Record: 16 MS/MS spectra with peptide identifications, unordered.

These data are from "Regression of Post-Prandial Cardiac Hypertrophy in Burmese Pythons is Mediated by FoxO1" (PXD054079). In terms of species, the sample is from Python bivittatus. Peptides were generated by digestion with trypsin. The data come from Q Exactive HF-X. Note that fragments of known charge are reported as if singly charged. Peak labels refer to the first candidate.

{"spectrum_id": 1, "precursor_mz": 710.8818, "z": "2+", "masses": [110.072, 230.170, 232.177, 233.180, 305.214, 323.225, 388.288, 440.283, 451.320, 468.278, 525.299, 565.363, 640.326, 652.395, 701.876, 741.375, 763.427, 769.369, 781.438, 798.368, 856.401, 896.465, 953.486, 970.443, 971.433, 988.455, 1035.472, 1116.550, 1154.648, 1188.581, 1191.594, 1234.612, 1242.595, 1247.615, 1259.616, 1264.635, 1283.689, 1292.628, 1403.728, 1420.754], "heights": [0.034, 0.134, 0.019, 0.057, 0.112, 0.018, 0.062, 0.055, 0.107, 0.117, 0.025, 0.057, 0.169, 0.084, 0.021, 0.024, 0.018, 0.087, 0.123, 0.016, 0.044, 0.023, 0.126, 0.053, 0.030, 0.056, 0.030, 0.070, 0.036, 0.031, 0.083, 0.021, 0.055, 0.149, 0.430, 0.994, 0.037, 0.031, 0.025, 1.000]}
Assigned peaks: cleaved tag 305.214, a1 440.283, y1 451.320, b1 468.278, b2 525.299, y2 565.363, b3 640.326, y3 652.395, parent-H2O(2+) 701.876, a4 741.375, y4-H2O 763.427, b4 769.369, y4 781.438, b5 856.401, y5 896.465, y6 953.486, b6 970.443, b6 iso1 971.433, parent 1420.754
Peptide candidates: {"[TMTpro]-YGDESNK[TMTpro]": "99%"}
Organism: Python bivittatus

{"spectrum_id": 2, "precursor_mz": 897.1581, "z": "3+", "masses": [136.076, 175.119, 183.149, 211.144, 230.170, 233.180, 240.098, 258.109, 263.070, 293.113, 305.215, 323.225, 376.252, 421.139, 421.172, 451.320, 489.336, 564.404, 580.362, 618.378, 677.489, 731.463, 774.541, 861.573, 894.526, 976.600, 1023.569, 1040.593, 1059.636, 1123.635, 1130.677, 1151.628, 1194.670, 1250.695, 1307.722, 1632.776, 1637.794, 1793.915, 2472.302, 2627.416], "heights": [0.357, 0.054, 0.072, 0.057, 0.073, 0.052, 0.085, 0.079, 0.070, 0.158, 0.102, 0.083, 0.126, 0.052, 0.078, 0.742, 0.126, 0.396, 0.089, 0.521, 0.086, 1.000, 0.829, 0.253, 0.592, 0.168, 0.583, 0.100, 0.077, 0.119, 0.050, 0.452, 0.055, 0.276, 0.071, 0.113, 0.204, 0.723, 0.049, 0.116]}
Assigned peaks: imm. Y 136.076, int. PL-CO 183.149, int. PL 211.144, int. EQ-H2O 240.098, int. EQ 258.109, int. M[Oxidation]D 263.070, int. YE 293.113, cleaved tag 305.215, b1 376.252, int. SAM[Oxidation]D 421.139, int. YEQ 421.172, y1 451.320, b2 489.336, y2 564.404, b3 618.378, y3 677.489, b4 731.463, y4 774.541, y5 861.573, b5 894.526, y6 976.600, b6 1023.569, y7-CH4SO 1059.636, y7 1123.635, y8-CH4SO 1130.677, b7 1151.628, y8 1194.670, b8 1250.695, b9 1307.722
Peptide candidates: {"[TMTpro]-AIEIYEQVGTSAM[Oxidation]DSPLLK[TMTpro]": "99%"}
Organism: Python bivittatus

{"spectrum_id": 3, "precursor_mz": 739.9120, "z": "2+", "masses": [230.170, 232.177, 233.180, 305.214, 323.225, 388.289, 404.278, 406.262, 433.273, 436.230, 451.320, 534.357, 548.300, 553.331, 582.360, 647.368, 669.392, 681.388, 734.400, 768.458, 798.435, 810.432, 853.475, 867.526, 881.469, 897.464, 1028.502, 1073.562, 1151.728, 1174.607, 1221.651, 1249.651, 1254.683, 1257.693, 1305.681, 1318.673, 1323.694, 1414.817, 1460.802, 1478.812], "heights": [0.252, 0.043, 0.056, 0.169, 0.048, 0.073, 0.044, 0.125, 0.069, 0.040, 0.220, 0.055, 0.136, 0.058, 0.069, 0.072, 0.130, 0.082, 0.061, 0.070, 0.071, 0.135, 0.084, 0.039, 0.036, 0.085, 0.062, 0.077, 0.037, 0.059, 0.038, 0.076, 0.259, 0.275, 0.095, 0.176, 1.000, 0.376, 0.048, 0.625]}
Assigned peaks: cleaved tag 305.214, b1 433.273, y1 451.320, y2-CH4SO 534.357, b2 548.300, b3 647.368, b4 734.400, y4-CH4SO 768.458, a5 853.475, y5-CH4SO 867.526, b5 881.469, b6 1028.502, parent 1478.812
Peptide candidates: {"[TMTpro]-QDVSFM[Oxidation]K[TMTpro]": "90%"}

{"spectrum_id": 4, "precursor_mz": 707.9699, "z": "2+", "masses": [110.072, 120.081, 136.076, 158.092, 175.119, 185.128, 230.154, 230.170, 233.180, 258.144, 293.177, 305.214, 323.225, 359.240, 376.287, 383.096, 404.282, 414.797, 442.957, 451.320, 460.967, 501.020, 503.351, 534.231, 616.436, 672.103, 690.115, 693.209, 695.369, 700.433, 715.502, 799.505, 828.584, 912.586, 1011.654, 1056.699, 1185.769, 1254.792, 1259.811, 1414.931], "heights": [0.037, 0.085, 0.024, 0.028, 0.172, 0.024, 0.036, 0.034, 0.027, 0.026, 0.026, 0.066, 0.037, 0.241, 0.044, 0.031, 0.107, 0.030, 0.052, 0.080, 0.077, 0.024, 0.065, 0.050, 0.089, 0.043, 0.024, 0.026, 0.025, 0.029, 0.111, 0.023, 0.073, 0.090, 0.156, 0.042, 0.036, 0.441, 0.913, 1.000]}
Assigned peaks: y1-NH3 158.092, y1 175.119, cleaved tag 305.214, y3 359.240, a1 376.287, b1 404.282, b2 503.351, b3 616.436, y6 700.433, b4 715.502, y7 799.505, b5 828.584, y8 912.586, y9 1011.654, b7 1056.699, parent 1414.931
Peptide candidates: {"[TMTpro]-VVIVLIDALR": "99%"}
Organism: Python bivittatus

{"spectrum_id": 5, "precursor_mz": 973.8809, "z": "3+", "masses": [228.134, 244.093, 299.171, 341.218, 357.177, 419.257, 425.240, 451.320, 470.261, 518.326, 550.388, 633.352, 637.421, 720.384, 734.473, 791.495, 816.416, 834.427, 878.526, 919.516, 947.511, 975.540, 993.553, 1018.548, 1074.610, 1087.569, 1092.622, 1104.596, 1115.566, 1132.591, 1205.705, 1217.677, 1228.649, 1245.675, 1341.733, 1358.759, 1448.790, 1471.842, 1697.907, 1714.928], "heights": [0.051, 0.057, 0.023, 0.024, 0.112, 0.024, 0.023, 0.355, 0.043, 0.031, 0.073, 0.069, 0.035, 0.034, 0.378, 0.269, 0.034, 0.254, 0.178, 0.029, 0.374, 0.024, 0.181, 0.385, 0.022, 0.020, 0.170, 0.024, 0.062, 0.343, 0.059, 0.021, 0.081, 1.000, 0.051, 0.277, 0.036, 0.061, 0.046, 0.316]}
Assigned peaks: int. NL 228.134, int. NE 244.093, int. NLA 299.171, int. NLI 341.218, int. LNE 357.177, b1 419.257, y1 451.320, int. ILNE 470.261, b2 518.326, y2 550.388, b3 633.352, y3 637.421, b4 720.384, y4 734.473, y5 791.495, b5-H2O 816.416, b5 834.427, y6 878.526, a6 919.516, b6 947.511, y7-H2O 975.540, y7 993.553, b7 1018.548, y8-H2O 1074.610, y8 1092.622, a8 1104.596, b8-NH3 1115.566, b8 1132.591, y9 1205.705, a9 1217.677, b9-NH3 1228.649, b9 1245.675, b10-NH3 1341.733, b10 1358.759, y11 1448.790, b11 1471.842, b13-NH3 1697.907, b13 1714.928
Peptide candidates: {"[TMTpro]-NVDSNLANLILNEIVDSGPSVK[TMTpro]": "99%"}
Organism: Python bivittatus

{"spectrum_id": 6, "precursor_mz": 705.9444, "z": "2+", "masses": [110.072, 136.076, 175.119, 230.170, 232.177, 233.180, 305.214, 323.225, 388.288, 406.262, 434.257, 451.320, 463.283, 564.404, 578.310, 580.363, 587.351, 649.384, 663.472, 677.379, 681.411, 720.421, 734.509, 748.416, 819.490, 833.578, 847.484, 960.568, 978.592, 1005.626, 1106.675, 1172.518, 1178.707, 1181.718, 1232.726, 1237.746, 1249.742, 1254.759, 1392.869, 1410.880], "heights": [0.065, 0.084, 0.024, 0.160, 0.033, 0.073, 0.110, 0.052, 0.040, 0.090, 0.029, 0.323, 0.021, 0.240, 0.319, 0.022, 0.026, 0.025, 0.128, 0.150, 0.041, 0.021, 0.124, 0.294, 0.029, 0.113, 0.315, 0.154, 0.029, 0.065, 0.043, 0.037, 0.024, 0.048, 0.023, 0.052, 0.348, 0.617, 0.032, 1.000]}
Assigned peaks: cleaved tag 305.214, b1 406.262, y1 451.320, b2 463.283, y2 564.404, b3 578.310, a4 649.384, y3 663.472, b4 677.379, a5 720.421, y4 734.509, b5 748.416, a6 819.490, y5 833.578, b6 847.484, b7 960.568, y7 1005.626, parent 1410.880
Peptide candidates: {"[TMTpro]-TGDVAVLK[TMTpro]": "99%"}
Organism: Python bivittatus

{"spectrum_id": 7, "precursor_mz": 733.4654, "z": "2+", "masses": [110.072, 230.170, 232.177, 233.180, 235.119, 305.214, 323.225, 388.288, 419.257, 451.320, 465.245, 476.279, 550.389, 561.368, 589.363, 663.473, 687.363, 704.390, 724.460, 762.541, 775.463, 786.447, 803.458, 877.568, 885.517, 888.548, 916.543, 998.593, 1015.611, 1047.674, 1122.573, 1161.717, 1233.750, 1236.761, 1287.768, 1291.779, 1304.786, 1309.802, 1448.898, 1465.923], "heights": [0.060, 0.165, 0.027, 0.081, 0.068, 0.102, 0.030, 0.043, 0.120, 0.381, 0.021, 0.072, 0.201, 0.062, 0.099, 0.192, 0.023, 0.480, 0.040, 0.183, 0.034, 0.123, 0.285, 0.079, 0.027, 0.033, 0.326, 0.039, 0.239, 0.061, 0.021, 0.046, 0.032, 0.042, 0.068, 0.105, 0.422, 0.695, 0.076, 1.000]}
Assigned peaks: cleaved tag 305.214, b1 419.257, y1 451.320, b2 476.279, y2 550.389, a3 561.368, b3 589.363, y3 663.473, b4-NH3 687.363, b4 704.390, parent-H2O(2+) 724.460, y4 762.541, a5 775.463, b5 803.458, y5 877.568, a6 888.548, b6 916.543, b7-NH3 998.593, b7 1015.611, y7 1047.674, parent 1465.923
Peptide candidates: {"[TMTpro]-NGLDVLVK[TMTpro]": "99%"}
Organism: Python bivittatus

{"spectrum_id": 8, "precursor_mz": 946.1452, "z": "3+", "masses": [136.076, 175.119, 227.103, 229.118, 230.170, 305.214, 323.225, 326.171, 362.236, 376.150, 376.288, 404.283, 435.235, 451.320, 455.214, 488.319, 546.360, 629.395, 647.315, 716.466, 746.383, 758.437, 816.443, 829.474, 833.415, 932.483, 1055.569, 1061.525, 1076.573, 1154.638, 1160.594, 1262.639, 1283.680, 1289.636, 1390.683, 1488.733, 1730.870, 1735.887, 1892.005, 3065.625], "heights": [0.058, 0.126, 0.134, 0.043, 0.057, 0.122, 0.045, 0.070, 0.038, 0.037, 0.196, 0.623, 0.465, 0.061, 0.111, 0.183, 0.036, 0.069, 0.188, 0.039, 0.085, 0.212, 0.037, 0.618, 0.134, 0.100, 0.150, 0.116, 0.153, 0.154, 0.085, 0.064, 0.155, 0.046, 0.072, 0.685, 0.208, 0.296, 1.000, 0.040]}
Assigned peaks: imm. Y 136.076, y1 175.119, int. PE 227.103, int. EV 229.118, cleaved tag 305.214, int. PEV 326.171, b1 362.236, int. DPY 376.150, y3 435.235, int. PEVE 455.214, a3 488.319, b4 629.395, y5 647.315, y6 746.383, b5 758.437, b6 829.474, y7 833.415, y8 932.483, b8 1055.569, y9 1061.525, b9 1154.638, y10 1160.594, b10 1283.680, y11 1289.636, y12 1390.683
Peptide candidates: {"[TMTpro]-GPGLEAPEVEYTEVEVSVPDPYR": "99%"}
Organism: Python bivittatus

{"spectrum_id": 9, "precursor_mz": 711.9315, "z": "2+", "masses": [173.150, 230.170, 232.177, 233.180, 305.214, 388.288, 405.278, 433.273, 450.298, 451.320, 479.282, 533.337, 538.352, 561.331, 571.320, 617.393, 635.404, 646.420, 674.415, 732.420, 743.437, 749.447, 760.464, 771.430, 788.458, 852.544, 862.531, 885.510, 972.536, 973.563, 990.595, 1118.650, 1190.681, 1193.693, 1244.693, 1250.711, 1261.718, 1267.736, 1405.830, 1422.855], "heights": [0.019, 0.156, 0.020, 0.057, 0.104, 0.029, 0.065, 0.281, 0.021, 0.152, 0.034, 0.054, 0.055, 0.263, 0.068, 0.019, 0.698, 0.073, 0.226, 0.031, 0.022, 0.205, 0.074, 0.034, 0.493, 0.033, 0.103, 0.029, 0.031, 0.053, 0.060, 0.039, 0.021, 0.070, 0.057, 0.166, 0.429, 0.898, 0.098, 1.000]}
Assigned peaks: cleaved tag 305.214, a1 405.278, b1 433.273, y1 451.320, a2 533.337, y2 538.352, b2 561.331, y3-H2O 617.393, y3 635.404, a3 646.420, b3 674.415, y4-NH3 732.420, y4 749.447, a4 760.464, b4-NH3 771.430, b4 788.458, y5 862.531, b5 885.510, b6 972.536, y6-NH3 973.563, y6 990.595, parent 1422.855
Peptide candidates: {"[TMTpro]-QQLNPSK[TMTpro]": "99%"}
Organism: Python bivittatus

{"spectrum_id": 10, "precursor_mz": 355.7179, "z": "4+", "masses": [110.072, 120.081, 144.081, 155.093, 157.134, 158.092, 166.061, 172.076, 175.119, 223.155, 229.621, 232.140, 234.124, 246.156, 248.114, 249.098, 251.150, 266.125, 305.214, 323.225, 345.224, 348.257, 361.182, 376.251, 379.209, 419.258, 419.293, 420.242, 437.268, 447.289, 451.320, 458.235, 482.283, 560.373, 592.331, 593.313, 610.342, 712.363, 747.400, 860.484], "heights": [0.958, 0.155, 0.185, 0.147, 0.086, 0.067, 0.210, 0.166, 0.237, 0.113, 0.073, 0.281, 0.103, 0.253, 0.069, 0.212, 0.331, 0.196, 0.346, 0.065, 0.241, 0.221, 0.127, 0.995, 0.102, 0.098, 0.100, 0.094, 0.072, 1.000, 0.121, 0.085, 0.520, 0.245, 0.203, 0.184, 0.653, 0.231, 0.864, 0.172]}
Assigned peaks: imm. H 110.072, y1-NH3 158.092, y1 175.119, int. IH-CO 223.155, y2 232.140, int. IH 251.150, int. HQ 266.125, cleaved tag 305.214, y3 345.224, a1 348.257, b1 376.251, int. IHQ 379.209, a2 419.293, b2 447.289, y4 482.283, b3 560.373, y5-NH3 593.313, y5 610.342, y6 747.400, y7 860.484
Peptide candidates: {"[TMTpro]-AAIIHQHIGR": "99%"}
Organism: Python bivittatus

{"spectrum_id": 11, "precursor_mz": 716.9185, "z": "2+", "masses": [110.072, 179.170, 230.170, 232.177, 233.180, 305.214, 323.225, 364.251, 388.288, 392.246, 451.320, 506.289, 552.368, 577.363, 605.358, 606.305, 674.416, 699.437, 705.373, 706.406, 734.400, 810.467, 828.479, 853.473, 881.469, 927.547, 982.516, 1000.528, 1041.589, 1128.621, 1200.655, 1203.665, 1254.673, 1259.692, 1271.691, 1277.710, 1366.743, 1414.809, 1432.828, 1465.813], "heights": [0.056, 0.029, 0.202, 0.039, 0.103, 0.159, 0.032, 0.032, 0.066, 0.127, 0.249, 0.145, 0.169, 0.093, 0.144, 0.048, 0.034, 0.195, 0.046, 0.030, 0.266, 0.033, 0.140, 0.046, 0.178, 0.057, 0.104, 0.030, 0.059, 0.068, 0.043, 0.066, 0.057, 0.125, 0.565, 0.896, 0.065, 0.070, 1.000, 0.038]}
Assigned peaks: cleaved tag 305.214, a1 364.251, b1 392.246, y1 451.320, b2 506.289, y2 552.368, a3 577.363, b3 605.358, y3 699.437, a4 706.406, b4 734.400, y4-H2O 810.467, y4 828.479, a5 853.473, b5 881.469, y5 927.547, b6 982.516, y6 1041.589, parent 1432.828
Peptide candidates: {"[TMTpro]-SNVEFTK[TMTpro]": "99%"}
Organism: Python bivittatus

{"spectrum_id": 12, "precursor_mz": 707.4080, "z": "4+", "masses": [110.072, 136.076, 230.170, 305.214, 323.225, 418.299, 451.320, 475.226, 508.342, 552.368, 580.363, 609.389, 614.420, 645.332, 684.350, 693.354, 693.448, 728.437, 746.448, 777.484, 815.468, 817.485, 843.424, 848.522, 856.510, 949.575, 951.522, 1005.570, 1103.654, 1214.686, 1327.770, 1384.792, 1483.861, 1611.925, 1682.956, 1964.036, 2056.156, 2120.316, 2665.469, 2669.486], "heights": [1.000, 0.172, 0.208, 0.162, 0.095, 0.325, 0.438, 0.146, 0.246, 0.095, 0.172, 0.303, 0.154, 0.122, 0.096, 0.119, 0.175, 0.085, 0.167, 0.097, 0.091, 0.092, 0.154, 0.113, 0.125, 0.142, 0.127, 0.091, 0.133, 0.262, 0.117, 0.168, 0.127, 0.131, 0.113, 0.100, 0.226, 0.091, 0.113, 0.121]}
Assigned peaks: imm. H 110.072, imm. Y 136.076, cleaved tag 305.214, b1 418.299, y1 451.320, y2 508.342, y3 609.389, b3 614.420, y4-H2O 728.437, y4 746.448, b4 777.484, y5 817.485, b5 848.522, b6 949.575, b17(2+) 1005.570, b8 1214.686, b9 1327.770, b10 1384.792, b11 1483.861, b13 1611.925, b14 1682.956
Peptide candidates: {"[TMTpro]-LPVYATHQLGVAGAVLDAHTGK[TMTpro]": "99%"}
Organism: Python bivittatus

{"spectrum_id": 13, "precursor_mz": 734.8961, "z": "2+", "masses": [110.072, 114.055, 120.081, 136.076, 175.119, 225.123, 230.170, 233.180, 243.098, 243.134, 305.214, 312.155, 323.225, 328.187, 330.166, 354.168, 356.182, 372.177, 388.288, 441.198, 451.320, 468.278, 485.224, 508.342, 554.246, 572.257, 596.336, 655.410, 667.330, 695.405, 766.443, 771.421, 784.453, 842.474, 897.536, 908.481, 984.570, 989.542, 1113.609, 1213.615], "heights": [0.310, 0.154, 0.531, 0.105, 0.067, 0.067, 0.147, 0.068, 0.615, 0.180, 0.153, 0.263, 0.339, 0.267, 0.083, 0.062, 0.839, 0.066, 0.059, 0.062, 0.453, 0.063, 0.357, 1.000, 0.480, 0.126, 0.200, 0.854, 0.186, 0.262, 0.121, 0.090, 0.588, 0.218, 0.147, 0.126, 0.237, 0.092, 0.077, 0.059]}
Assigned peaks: b1 114.055, imm. F 120.081, int. EL-H2O 225.123, b2 243.098, int. EL 243.134, cleaved tag 305.214, int. LES-H2O 312.155, a3 328.187, int. LES 330.166, int. ELE-H2O 354.168, b3 356.182, int. ELE 372.177, y1 451.320, b4 485.224, y2 508.342, b5-H2O 554.246, b5 572.257, y3 655.410, b6-H2O 667.330, y4-H2O 766.443, y4 784.453, y5 897.536, y6 984.570, y7 1113.609
Peptide candidates: {"[Acetyl]-AELESLEFGK[TMTpro]": "99%"}
Organism: Python bivittatus

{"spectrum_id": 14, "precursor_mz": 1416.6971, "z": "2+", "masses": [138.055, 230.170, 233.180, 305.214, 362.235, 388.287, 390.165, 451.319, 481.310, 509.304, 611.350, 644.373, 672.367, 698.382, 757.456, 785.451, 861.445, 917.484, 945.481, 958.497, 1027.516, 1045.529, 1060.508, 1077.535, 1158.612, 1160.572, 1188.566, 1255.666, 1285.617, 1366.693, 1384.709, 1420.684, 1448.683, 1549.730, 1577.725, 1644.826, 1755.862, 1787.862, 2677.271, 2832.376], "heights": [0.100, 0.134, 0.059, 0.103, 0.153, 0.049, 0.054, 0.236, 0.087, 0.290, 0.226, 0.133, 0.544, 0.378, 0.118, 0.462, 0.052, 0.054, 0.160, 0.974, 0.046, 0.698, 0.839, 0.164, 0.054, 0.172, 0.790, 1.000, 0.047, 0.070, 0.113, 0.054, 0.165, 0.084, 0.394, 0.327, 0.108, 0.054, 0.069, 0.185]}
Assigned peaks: cleaved tag 305.214, b1 362.235, int. PYE 390.165, y1 451.319, a2 481.310, b2 509.304, y2 611.350, a3 644.373, b3 672.367, y3 698.382, a4 757.456, b4 785.451, y4 861.445, a5 917.484, b5 945.481, y5 958.497, y6-H2O 1027.516, y6 1045.529, b6 1060.508, y7 1158.612, a7 1160.572, b7 1188.566, y8 1255.666, b8 1285.617, y9-H2O 1366.693, y9 1384.709, a9 1420.684, b9 1448.683, a10 1549.730, b10 1577.725, y11 1644.826, y12-NH3 1755.862, b12 1787.862, parent 2832.376
Peptide candidates: {"[TMTpro]-GFYIC[Carbamidomethyl]DQPYEPISPYSC[Carbamidomethyl]K[TMTpro]": "99%"}
Organism: Python bivittatus

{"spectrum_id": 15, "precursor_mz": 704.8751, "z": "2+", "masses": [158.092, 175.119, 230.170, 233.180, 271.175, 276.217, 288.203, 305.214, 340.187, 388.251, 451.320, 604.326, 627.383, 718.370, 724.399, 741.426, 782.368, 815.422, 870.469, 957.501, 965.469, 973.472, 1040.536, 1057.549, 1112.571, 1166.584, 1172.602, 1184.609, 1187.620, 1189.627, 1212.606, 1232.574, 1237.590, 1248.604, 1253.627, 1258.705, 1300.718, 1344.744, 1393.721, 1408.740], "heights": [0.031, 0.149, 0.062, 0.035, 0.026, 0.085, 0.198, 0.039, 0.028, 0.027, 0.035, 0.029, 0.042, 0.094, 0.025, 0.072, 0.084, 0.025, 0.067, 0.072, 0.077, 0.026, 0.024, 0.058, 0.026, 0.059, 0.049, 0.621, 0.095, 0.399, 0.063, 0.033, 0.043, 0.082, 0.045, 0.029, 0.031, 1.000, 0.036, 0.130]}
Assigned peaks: y1-NH3 158.092, y1 175.119, y2-NH3 271.175, y2 288.203, cleaved tag 305.214, b3-CH4SO 604.326, y5 627.383, b4-CH4SO 718.370, y6-NH3 724.399, y6 741.426, b4 782.368, b5-CH4SO 815.422, y7 870.469, y8 957.501, b7-CH4SO 1057.549, parent 1408.740
Peptide candidates: {"[TMTpro]-M[Oxidation]SENPLELR": "99%"}
Organism: Python bivittatus

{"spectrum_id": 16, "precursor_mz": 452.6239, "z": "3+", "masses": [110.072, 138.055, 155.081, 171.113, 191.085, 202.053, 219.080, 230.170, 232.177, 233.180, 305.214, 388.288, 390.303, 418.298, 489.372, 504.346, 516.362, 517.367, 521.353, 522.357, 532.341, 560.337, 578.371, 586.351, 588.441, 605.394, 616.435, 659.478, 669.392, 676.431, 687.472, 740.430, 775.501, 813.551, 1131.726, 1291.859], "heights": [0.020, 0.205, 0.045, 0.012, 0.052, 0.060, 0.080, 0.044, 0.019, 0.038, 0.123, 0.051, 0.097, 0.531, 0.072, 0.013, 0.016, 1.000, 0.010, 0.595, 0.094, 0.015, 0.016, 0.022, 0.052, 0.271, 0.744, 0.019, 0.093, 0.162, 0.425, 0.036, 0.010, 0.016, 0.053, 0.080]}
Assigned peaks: int. VA 171.113, int. AM[Oxidation]-CO 191.085, int. AM[Oxidation] 219.080, cleaved tag 305.214, a1 390.303, b1 418.298, a2 489.372, y2-H2O 504.346, b2 517.367, y2 522.357, a3 588.441, y3-CH4SO 605.394, b3 616.435, a4 659.478, y3 669.392, y4-CH4SO 676.431, b4 687.472, y4 740.430, y5-CH4SO 775.501
Peptide candidates: {"[TMTpro]-LVVAM[Oxidation]AK[TMTpro]": "99%"}
Organism: Python bivittatus